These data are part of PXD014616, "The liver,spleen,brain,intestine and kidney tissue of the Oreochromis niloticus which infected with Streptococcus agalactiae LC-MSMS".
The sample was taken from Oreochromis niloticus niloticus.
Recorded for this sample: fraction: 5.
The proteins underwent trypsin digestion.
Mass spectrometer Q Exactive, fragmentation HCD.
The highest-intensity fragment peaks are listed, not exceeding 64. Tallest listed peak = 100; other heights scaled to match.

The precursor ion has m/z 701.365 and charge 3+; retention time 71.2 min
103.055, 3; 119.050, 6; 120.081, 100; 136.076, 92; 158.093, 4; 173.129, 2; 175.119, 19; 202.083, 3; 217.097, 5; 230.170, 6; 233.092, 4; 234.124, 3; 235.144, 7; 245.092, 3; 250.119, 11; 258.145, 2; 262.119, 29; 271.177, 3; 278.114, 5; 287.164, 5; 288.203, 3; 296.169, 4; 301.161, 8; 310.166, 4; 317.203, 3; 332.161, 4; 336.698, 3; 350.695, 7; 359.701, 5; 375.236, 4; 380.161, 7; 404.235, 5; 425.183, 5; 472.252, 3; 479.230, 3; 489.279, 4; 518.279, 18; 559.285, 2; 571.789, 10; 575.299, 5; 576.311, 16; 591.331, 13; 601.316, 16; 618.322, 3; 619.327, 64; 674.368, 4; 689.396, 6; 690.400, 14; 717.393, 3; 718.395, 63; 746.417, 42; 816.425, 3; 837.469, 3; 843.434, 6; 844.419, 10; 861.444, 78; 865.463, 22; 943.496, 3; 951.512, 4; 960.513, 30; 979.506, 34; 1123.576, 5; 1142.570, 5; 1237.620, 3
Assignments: 175.119 [y1 +R] | 288.203 [y2 +L] | 375.236 [y3 +S] | 489.279 [y4 +N] | 576.311 [y5 +S] | 689.396 [y6 +I] | 746.417 [y7 +G] | 861.444 [y8 +N(+0.98)] | 960.513 [y9 +V] | 1123.576 [y10 +Y] | 1237.620 [y11 +N] | 317.203 [b1 +(+229.16)-S] | 404.235 [b2 +S] | 518.279 [b3 +N] | 619.327 [b4 +T] | 718.395 [b5 +V] | 865.463 [b6 +F] | 979.506 [b7 +N] | 1142.570 [b8 +Y] | 158.093 [y1-NH3] | 271.177 [y2-NH3] | 472.252 [y4-NH3] | 559.285 [y5-NH3] | 843.434 [y8-H2O] | 844.419 [y8-NH3] | 601.316 [b4-H2O] | 591.331 [a4] | 690.400 [a5] | 837.469 [a6] | 951.512 [a7] | 202.083 [internal SN] | 234.124 [internal FN-CO] | 250.119 [internal NY-CO] | 258.145 [internal GIS] | 262.119 [internal FN] | 278.114 [internal NY] | 425.183 [internal FNY] | 120.081 [immonium F] | 136.076 [immonium Y] | 230.170 [intact tag]
Proposed sequence: (+229.16)-SSNTVFNYVN(+0.98)GISNSLR [0.99]
Mods: a TMT 6/10/11-plex tag on the N-terminus and deamidation on N10
Calculated mass: 2101.0643 Da
Matched intensity: 88%
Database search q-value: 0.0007
Protein's organism: Oreochromis niloticus